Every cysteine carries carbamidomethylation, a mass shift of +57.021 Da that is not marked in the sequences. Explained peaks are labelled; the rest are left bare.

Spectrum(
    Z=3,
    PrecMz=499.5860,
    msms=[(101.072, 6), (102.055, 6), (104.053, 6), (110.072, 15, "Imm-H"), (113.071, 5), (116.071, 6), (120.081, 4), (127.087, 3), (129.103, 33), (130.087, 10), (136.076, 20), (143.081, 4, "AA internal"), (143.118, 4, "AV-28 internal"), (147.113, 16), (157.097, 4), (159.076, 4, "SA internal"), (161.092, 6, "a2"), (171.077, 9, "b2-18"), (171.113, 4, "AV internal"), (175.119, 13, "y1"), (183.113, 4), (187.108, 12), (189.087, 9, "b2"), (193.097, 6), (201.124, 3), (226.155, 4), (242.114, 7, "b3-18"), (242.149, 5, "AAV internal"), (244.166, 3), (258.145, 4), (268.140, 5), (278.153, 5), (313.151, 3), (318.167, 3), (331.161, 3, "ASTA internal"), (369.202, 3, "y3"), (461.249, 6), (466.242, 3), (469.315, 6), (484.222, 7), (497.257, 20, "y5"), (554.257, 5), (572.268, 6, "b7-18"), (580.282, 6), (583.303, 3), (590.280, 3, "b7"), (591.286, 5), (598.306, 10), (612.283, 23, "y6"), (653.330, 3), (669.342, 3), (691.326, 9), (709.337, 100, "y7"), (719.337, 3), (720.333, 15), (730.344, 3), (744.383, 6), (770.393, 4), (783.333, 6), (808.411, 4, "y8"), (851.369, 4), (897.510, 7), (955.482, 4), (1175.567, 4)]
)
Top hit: TSASTAAVVPN(deam)GAHGR, 99%
Mods: deamidation on N11
Precursor mass error: -1.2 ppm
Explained intensity: 45%
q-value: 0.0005
Source protein: thymidine kinase (Tb10.70.7270, Q38CF2)
Residues: 191-206
Precursor neutral mass: 1495.736 Da

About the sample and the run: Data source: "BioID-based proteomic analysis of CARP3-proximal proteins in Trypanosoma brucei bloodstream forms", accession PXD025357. Origin (species): Trypanosoma brucei. Sample details: material: cells; time: bloodstream form. Proteins were subjected to digestion with trypsin. Data acquired on Q Exactive. Charge deconvolution was applied to those fragments whose charge was readable.